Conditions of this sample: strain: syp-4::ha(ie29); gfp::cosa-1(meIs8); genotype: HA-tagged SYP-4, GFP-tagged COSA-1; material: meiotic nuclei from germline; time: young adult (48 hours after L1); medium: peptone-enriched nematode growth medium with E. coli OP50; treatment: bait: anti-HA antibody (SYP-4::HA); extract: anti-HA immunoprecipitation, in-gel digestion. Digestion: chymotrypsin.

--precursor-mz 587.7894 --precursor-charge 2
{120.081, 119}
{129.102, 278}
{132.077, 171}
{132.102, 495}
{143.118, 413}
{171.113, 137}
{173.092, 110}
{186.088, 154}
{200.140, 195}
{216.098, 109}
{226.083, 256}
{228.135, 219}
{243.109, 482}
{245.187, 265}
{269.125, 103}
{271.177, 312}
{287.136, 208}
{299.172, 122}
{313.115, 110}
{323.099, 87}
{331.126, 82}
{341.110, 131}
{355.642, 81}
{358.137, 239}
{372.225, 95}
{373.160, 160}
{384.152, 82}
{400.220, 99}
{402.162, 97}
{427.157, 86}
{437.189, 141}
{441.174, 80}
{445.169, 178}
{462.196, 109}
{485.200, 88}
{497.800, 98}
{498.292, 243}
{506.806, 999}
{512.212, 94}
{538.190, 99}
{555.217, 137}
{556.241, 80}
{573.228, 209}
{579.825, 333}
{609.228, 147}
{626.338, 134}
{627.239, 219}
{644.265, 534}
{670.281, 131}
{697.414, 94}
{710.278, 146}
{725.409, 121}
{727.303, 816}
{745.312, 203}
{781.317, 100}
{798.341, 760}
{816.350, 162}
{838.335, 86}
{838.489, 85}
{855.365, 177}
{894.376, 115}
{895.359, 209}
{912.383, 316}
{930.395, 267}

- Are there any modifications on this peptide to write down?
  No modification to report.

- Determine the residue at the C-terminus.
  L/I, that is, leucine or isoleucine.

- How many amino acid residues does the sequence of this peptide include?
  12 residues.

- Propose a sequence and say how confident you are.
    NQDSQATAGGIL (prob. 99%)

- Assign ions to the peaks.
  y1	132.102
internal GI-CO	143.118
internal GI	171.113
internal AT	173.092
internal AGG	186.088
internal SQ	216.098
b2-NH3	226.083
internal GGI	228.135
b2	243.109
y2	245.187
internal SQA-H2O	269.125
internal SQA	287.136
internal AGGI	299.172
internal QDS-H2O	313.115
internal QDS	331.126
b3-NH3	341.110
b3	358.137
internal DSQA	402.162
b4-H2O	427.157
b4	445.169
b5-H2O	555.217
b5	573.228
b6-NH3	627.239
b6	644.265
b7-H2O	727.303
b7	745.312
b8-H2O	798.341
b8	816.350
b9-H2O	855.365
b10-H2O	912.383
b10	930.395

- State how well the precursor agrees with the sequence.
  Calculation gives m/z 587.7886, hence an error of +1.4 ppm.

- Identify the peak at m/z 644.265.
  That peak, m/z 644.265, is b6: the first 6 residues (NQDSQA), charge 1+.

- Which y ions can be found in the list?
  y1 and y2.